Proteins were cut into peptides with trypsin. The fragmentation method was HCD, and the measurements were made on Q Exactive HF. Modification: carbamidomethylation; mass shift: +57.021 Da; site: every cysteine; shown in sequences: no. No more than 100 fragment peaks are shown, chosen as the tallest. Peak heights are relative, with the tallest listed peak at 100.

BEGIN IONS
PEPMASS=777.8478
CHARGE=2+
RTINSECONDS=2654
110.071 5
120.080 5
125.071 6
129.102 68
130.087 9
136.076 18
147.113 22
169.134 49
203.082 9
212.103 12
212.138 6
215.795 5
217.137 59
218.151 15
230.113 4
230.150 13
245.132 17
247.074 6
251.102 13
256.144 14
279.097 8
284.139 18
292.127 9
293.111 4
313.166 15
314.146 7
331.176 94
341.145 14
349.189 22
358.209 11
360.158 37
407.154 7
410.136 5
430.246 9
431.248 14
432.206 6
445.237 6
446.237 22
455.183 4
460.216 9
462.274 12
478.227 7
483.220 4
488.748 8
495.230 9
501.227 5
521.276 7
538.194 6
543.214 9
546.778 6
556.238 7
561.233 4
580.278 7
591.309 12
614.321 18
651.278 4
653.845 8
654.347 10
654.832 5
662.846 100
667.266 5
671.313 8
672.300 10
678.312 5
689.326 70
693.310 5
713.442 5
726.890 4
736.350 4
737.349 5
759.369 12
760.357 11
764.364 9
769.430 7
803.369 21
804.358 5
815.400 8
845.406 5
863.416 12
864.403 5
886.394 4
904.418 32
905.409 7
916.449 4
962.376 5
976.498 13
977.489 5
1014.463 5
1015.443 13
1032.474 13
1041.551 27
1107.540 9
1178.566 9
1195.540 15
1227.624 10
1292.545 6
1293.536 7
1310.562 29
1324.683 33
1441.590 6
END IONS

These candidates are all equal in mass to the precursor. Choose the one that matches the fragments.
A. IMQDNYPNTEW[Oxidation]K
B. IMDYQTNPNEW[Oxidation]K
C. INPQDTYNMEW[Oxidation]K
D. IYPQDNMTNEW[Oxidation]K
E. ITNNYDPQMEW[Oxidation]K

(B)
The number of matched b and y ions is 7 for A, 13 for B, 4 for C, 5 for D and 4 for E.

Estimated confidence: 0.90
Interpreted peaks: 147.113 y1 | 349.189 y2 | 478.227 y3 | 689.326 y5 | 803.369 y6 | 904.418 y7 | 1032.474 y8 | 1195.540 y9 | 1310.562 y10 | 1441.590 y11 | 245.132 b2 | 360.158 b3 | 651.278 b5 | 129.102 y1-H2O | 130.087 y1-NH3 | 331.176 y2-H2O | 460.216 y3-H2O | 671.313 y5-H2O | 672.300 y5-NH3 | 886.394 y7-H2O | 1014.463 y8-H2O | 1015.443 y8-NH3 | 1292.545 y10-H2O | 1293.536 y10-NH3 | 217.137 a2 | 341.145 internal PNE | 407.154 internal DYQ | 410.136 internal MDY | 538.194 internal MDYQ | 136.076 imm. Y